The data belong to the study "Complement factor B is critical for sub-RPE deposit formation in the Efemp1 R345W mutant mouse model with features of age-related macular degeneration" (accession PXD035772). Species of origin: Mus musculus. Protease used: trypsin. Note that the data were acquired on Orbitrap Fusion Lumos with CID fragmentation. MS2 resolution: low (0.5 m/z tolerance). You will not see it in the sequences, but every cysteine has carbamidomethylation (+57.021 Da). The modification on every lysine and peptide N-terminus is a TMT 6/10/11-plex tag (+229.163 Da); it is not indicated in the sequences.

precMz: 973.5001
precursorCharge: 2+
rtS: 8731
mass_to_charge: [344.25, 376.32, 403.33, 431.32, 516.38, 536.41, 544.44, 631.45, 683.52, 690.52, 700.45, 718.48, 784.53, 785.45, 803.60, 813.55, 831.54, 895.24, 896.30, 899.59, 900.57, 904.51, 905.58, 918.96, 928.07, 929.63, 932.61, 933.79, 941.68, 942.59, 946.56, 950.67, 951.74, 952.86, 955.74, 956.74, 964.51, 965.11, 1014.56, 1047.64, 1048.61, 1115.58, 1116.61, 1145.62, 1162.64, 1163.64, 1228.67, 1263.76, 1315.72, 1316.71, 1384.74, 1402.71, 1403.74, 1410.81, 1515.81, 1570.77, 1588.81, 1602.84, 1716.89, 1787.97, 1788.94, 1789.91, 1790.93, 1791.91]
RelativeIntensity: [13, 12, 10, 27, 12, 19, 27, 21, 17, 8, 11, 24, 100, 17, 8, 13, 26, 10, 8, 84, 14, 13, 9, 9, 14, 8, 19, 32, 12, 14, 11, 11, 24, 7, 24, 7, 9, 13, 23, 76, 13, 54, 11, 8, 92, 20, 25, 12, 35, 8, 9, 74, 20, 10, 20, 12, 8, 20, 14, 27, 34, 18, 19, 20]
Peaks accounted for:
784.53 → y4
1162.64 → b9
899.59 → y5
1047.64 → b8
1402.71 → y10
1115.58 → y7
1315.72 → y9
431.32 → b2
544.44 → b3
831.54 → b6
1228.67 → y8
718.48 → b5
1014.56 → y6
631.45 → b4
1163.64 → b9 iso1
1515.81 → y11
1602.84 → y12
1403.74 → y10 iso1
932.61 → b7
536.41 → y2
785.45 → y4 iso1
683.52 → y3
900.57 → y5 iso1
1048.61 → b8 iso1
813.55 → b6-H2O
344.25 → b1
1263.76 → b10
1570.77 → b12
516.38 → a3
376.32 → y1
700.45 → b5-H2O
1116.61 → y7 iso1
1410.81 → b11
403.33 → a2
964.51 → precursor-H2O++
1384.74 → y10-H2O
1316.71 → y9 iso1
690.52 → a5
803.60 → a6
1145.62 → b9-NH3
Candidates, best first:
  NSISSLTDDTFCK (prob. 0.99)
Mods: only the fixed ones; Neutral mass: 1944.986 Da; Stretches of unproven order: none